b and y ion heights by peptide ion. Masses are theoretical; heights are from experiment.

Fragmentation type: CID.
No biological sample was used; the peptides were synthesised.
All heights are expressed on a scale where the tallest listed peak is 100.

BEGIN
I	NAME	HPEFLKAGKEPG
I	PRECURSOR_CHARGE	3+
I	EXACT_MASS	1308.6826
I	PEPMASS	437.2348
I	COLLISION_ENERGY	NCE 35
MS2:
173.092 = 22 y2
235.119 = 12 b2
279.648 = 10 y6 2+
302.135 = 3 y3
343.695 = 10 y7 2+
364.162 = 3 b3
376.708 = 2 b6 2+
400.237 = 3 y8 2+
412.227 = 23 b7 2+
430.230 = 2 y4
473.771 = 6 y9 2+
487.251 = 20 y5
504.785 = 7 b9 2+
511.230 = 6 b4
538.293 = 5 y10 2+
558.288 = 35 y6
569.306 = 15 b10 2+
586.819 = 100 y11 2+
617.833 = 2 b11 2+
624.314 = 23 b5
686.383 = 7 y7
752.409 = 3 b6
946.536 = 2 y9
END

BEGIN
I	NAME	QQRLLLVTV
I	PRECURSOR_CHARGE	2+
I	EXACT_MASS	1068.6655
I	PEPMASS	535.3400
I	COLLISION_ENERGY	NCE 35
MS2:
219.134 = 29 y2
318.202 = 6 y3
376.742 = 4 b6 2+
407.281 = 3 y7 2+
413.226 = 3 b3
426.277 = 20 b7 2+
431.286 = 3 y4
476.801 = 45 b8 2+
526.310 = 100 b4
639.394 = 8 b5
752.478 = 16 b6
813.556 = 1 y7
851.546 = 45 b7
END

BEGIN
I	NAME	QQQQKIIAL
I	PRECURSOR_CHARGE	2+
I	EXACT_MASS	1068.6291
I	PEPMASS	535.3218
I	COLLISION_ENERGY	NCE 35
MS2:
203.139 = 62 y2
257.124 = 12 b2
316.223 = 16 y3
377.714 = 19 b6 2+
385.183 = 9 b3
407.263 = 6 y7 2+
429.307 = 6 y4
434.256 = 47 b7 2+
469.775 = 100 b8 2+
513.242 = 25 b4
557.402 = 16 y5
641.337 = 6 b5
685.461 = 9 y6
754.421 = 28 b6
813.519 = 12 y7
867.505 = 66 b7
938.542 = 6 b8
END

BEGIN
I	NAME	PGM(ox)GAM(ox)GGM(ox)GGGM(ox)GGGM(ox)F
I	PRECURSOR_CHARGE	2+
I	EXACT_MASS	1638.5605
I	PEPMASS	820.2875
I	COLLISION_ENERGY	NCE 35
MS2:
302.117 = 6 b3
313.122 = 11 y2
359.138 = 3 b4
370.143 = 11 y3
427.165 = 6 y4
430.175 = 25 b5
484.186 = 47 y5
577.211 = 64 b6
631.221 = 19 y6
634.232 = 17 b7
688.243 = 39 y7
691.254 = 19 b8
745.264 = 22 y8
802.286 = 92 y9
838.289 = 83 b9
895.311 = 22 b10
949.321 = 14 y10
952.332 = 36 b11
1006.343 = 17 y11
1009.354 = 19 b12
1063.364 = 78 y12
1156.389 = 100 b13
1210.400 = 39 y13
1213.411 = 22 b14
1270.432 = 31 b15
1281.437 = 6 y14
1327.453 = 22 b16
1338.458 = 11 y15
END

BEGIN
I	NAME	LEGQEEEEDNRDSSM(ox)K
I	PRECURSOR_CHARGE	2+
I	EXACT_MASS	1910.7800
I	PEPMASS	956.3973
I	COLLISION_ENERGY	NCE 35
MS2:
468.212 = 22 y4
686.299 = 6 b6
835.334 = 100 y14 2+
853.383 = 50 y7
968.410 = 6 y8
1059.411 = 39 b9
1097.453 = 17 y9
1226.495 = 11 y10
1329.555 = 11 b11
1355.538 = 6 y11
1444.582 = 39 b12
END

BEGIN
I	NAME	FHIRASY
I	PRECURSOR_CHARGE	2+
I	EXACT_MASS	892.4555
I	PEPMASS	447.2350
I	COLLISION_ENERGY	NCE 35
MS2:
182.081 = 10 y1
269.113 = 5 y2
285.135 = 71 b2
313.182 = 1 b5 2+
356.698 = 23 b6 2+
373.701 = 77 y6 2+
398.219 = 11 b3
496.251 = 20 y4
554.320 = 3 b4
609.336 = 100 y5
625.357 = 3 b5
712.389 = 7 b6
746.394 = 2 y6
END

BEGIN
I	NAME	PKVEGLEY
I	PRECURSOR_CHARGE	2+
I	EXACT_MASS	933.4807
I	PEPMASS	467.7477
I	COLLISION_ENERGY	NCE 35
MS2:
182.081 = 49 y1
226.155 = 11 b2
227.637 = 2 b4 2+
256.147 = 1 b5 2+
311.124 = 14 y2
312.689 = 4 b6 2+
325.223 = 9 b3
377.211 = 35 b7 2+
424.208 = 2 y3
454.266 = 27 b4
481.229 = 5 y4
511.287 = 3 b5
610.272 = 5 y5
624.372 = 65 b6
709.340 = 7 y6
753.414 = 100 b7
837.435 = 5 y7
END

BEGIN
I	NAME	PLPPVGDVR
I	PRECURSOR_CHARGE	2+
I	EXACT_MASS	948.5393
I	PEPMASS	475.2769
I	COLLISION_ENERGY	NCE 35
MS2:
211.144 = 5 b2
274.187 = 10 y2
370.208 = 100 y7 2+
642.357 = 2 y6
676.366 = 6 b7
739.410 = 20 y7
END

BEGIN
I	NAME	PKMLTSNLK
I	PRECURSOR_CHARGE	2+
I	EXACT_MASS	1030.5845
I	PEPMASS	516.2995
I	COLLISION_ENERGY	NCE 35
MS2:
226.155 = 23 b2
260.197 = 2 y2
357.195 = 15 b3
374.240 = 3 y3
443.247 = 2 b8 2+
461.272 = 7 y4
467.773 = 24 y8 2+
470.280 = 9 b4
562.320 = 20 y5
571.327 = 3 b5
658.359 = 3 b6
675.404 = 33 y6
772.402 = 3 b7
806.444 = 100 y7
885.486 = 9 b8
934.539 = 5 y8
END

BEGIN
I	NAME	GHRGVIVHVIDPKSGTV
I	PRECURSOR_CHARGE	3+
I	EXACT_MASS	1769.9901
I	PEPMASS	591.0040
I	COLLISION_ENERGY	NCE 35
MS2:
294.671 = 1 y6 2+
310.685 = 3 b6 2+
351.189 = 3 b3
352.185 = 1 y7 2+
360.219 = 7 b7 2+
363.187 = 1 y4
428.749 = 100 b8 2+
458.261 = 1 y9 2+
478.283 = 100 b9 2+
491.282 = 5 y5
507.279 = 4 b5
526.790 = 17 y10 2+
534.825 = 19 b10 2+
576.325 = 10 y11 2+
620.363 = 10 b6
632.867 = 1 y12 2+
640.865 = 4 b12 2+
682.401 = 1 y13 2+
703.362 = 11 y7
704.912 = 7 b13 2+
710.912 = 2 y14 2+
719.431 = 44 b7
748.428 = 2 b14 2+
776.939 = 3 b15 2+
816.446 = 39 y8
827.463 = 8 b16 2+
856.490 = 8 b8
857.492 = 4 y16 2+
915.515 = 17 y9
955.558 = 1 b9
1052.573 = 2 y10
1183.669 = 3 b11
END

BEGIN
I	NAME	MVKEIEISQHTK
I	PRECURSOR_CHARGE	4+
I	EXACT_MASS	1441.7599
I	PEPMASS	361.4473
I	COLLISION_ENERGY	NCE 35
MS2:
129.078 = 2 y3 3+
231.116 = 3 b2
248.160 = 2 y2
301.173 = 6 b5 2+
319.178 = 1 y8 3+
385.219 = 1 y3
399.210 = 5 b10 3+
404.891 = 36 y10 3+
422.236 = 6 b7 2+
437.914 = 100 y11 3+
478.264 = 2 y8 2+
513.278 = 1 y4
542.785 = 3 y9 2+
600.310 = 5 y5
601.338 = 2 b5
606.833 = 1 y10 2+
END

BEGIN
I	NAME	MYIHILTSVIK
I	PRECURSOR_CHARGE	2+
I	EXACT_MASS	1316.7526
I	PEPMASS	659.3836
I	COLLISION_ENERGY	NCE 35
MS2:
260.197 = 9 y2
295.111 = 28 b2
359.265 = 3 y3
386.215 = 2 b6 2+
387.260 = 3 y7 2+
408.195 = 10 b3
446.297 = 16 y4
455.790 = 79 y8 2+
480.255 = 2 b8 2+
512.332 = 80 y9 2+
529.789 = 4 b9 2+
545.254 = 42 b4
547.345 = 26 y5
586.331 = 2 b10 2+
593.863 = 25 y10 2+
660.429 = 1 y6
771.422 = 16 b6
773.513 = 79 y7
872.470 = 10 b7
910.572 = 100 y8
959.502 = 4 b8
1023.656 = 34 y9
1058.570 = 7 b9
1171.654 = 18 b10
1186.719 = 5 y10
END